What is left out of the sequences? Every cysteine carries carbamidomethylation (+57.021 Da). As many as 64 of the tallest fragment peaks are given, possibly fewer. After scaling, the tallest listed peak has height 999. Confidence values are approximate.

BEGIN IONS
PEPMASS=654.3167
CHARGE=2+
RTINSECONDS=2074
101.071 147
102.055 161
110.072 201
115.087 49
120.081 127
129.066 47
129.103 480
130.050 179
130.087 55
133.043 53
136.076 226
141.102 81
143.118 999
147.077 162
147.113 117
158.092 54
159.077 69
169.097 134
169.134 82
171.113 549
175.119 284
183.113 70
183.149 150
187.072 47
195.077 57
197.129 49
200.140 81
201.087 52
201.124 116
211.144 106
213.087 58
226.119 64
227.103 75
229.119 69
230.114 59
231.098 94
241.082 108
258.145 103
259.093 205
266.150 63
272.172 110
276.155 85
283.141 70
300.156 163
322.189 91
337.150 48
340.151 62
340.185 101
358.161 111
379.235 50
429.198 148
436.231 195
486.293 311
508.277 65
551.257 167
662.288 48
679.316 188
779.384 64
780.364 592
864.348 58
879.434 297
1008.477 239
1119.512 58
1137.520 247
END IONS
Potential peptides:
1) AVEEVTQN(deam)NFR [highly likely]
Molecular formula: C55H86N16O21; Calculated mass: 1306.6153 Da; Explained intensity: 60%
Interpreted peaks: Q immonium at 101.071, E immonium at 102.055, F immonium at 120.081, a2 at 143.118, y1-NH3 at 158.092, b2 at 171.113, y1 at 175.119, int VT-H2O at 183.113, int VT at 201.124, int VE at 229.119, int TQ at 230.114, int EE-CO at 231.098, int EE-H2O at 241.082, int EE at 259.093, b3 at 300.156, y2 at 322.189, int VEE-H2O at 340.151, int VEE at 358.161, b4 at 429.198, y3 at 436.231, y4 at 551.257, y5-NH3 at 662.288, y5 at 679.316, y6 at 780.364, y7 at 879.434, y8 at 1008.477, y9-H2O at 1119.512, y9 at 1137.520

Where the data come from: The sample material stems from Homo sapiens. Sample details: material: plasma; extract: strong anion exchange eluate, 0.8 M NaCl, chondroitinase ABC; method: Q Exactive, HCD. Fragmentation was carried out by HCD.